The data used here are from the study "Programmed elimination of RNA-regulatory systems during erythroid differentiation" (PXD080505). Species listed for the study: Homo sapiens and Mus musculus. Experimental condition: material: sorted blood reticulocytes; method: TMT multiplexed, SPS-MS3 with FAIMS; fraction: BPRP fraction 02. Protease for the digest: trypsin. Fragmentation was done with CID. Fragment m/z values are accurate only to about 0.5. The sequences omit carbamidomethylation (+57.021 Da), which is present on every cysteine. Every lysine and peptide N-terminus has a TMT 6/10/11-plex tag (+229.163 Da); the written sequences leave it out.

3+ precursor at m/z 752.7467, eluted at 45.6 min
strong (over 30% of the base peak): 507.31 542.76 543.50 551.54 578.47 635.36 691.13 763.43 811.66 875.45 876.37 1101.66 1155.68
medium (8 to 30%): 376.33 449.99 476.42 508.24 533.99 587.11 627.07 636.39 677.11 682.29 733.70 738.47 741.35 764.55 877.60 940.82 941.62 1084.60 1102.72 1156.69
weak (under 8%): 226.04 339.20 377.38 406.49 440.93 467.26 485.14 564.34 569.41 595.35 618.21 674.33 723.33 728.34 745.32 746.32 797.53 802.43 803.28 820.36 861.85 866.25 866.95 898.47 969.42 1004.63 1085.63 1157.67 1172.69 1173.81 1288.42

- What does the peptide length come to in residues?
  Residue count: 16.

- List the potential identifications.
  #1 LMISHSADAPQIQQMK	0.99

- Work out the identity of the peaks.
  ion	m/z
b11++	691.13
b9++	578.47
b8++	542.76
b13++	811.66
b9	1155.68
y5	876.37
y3	635.36
y4	763.43
y7	1101.66
y2	507.31
b14++	875.45
y7 isotope	1102.72
b9 isotope	1156.69
y1	376.33
y8++	587.11
b10++	627.07
b15++	940.82
b8	1084.60
b6++	449.99
b11-H2O++ or b11-NH3++	682.29
b8-H2O++	533.99
b12-H2O++	738.47
y4 isotope	764.55
b7-H2O++	476.42
y3 isotope	636.39
y2 isotope	508.24
y8	1172.69
b8 isotope	1085.63
b5++	406.49
y8 isotope	1173.81
b13-H2O++	802.43
b4	674.33
y6	1004.63
b7	969.42
y11++	723.33
y1 isotope	377.38
b6	898.47

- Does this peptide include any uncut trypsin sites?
  Zero.

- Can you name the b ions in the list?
  b4, b5, b6, b7, b8, b9, b10, b11, b13, b14 and b15.